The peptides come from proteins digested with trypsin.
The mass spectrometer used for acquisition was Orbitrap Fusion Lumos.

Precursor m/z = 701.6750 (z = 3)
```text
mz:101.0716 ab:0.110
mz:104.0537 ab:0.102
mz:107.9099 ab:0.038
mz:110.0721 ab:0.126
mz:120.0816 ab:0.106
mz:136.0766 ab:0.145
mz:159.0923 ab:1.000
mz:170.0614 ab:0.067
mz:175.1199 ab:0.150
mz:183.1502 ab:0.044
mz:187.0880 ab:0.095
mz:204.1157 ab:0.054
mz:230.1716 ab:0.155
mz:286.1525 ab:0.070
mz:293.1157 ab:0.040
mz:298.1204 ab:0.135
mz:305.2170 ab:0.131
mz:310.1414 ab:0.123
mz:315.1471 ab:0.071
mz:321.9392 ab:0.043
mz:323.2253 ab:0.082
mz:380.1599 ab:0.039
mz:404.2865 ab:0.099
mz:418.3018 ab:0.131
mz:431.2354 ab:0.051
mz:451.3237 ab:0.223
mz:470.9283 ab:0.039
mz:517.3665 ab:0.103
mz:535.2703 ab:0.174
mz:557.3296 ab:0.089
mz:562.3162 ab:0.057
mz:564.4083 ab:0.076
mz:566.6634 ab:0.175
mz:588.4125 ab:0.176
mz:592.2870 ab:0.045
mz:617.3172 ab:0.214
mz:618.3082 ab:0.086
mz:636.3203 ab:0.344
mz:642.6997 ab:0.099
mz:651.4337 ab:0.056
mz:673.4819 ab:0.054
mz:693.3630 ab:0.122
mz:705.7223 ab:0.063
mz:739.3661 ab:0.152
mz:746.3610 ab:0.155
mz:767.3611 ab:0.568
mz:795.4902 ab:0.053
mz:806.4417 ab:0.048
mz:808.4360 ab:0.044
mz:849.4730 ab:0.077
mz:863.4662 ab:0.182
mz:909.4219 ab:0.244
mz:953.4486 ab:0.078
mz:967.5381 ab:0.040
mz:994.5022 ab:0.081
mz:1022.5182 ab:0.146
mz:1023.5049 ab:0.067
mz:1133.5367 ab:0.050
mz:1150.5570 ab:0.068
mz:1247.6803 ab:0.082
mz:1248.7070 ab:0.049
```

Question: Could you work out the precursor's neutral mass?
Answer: That works out to 2102.003 Da: (m/z − 1.00728) × 3.

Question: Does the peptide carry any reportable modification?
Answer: Modified: yes (a TMTpro tag on the N-terminus).

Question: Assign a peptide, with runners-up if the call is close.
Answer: [TMTpro]-DDTMWQLYEWQQR
ID confidence: 99%
Could also be: none

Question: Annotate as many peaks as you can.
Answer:
  101.0716 Imm-Q
  104.0537 Imm-M
  136.0766 Imm-Y
  159.0923 Imm-W
  175.1199 y1
  286.1525 y2-NH3
  293.1157 int YE
  305.2170 cleaved tag
  315.1471 int WQ
  431.2354 y3
  535.2703 b2
  617.3172 y4
  618.3082 b3-H2O
  636.3203 b3
  739.3661 a4
  746.3610 y5
  767.3611 b4
  909.4219 y6
  953.4486 b5
  1022.5182 y7
  1133.5367 y8-NH3
  1150.5570 y8

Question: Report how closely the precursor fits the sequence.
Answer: The calculated value is m/z 701.6690, and the resulting error is +8.5 ppm.